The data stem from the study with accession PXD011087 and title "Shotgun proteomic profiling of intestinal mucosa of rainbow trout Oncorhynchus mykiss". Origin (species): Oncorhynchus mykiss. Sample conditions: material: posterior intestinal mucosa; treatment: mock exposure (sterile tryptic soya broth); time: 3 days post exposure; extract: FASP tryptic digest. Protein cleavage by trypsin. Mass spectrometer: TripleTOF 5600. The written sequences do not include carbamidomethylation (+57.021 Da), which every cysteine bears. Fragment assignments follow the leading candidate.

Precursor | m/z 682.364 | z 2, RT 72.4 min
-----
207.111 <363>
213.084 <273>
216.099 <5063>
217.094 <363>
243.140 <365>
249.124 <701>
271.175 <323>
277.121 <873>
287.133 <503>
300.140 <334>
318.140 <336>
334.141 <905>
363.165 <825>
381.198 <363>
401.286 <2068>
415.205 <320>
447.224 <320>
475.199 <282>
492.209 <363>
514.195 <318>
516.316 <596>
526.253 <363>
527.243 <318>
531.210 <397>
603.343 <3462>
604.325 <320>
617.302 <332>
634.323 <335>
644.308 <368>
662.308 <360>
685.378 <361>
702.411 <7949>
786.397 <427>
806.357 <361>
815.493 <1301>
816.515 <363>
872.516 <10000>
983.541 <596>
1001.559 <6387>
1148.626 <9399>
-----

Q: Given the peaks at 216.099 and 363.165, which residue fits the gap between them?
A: The peaks are 147.066 apart, matching phenylalanine (F) with residue mass 147.068.

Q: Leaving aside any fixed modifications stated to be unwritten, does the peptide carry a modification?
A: No.

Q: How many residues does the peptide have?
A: 12 residues.

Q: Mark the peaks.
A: 216.099 [b2], 271.175 [y2-NH3], 334.141 [int. FEG], 363.165 [b3], 401.286 [y3], 447.224 [int. FEGI], 492.209 [b4], 516.316 [y4], 603.343 [y5], 644.308 [b6-H2O], 662.308 [b6], 685.378 [y6-NH3], 702.411 [y6], 815.493 [y7], 872.516 [y8], 983.541 [y9-H2O], 1001.559 [y9], 1148.626 [y10]

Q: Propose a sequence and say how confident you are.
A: SQFEGIVSDLIR - 99%

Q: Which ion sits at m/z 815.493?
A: Identity of m/z 815.493: y7 - the last 7 residues (IVSDLIR), charge 1+.

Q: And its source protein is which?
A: Stress-70 protein, mitochondrial (LOC110504772, A0A8C7QE12), residues 354 to 365 (shared; other genes: 2).

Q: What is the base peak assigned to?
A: The peak at m/z 872.516 comes from y8, that is, the last 8 residues (GIVSDLIR), charge 1+.

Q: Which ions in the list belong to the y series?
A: y3, y4, y5, y6, y7, y8, y9 and y10.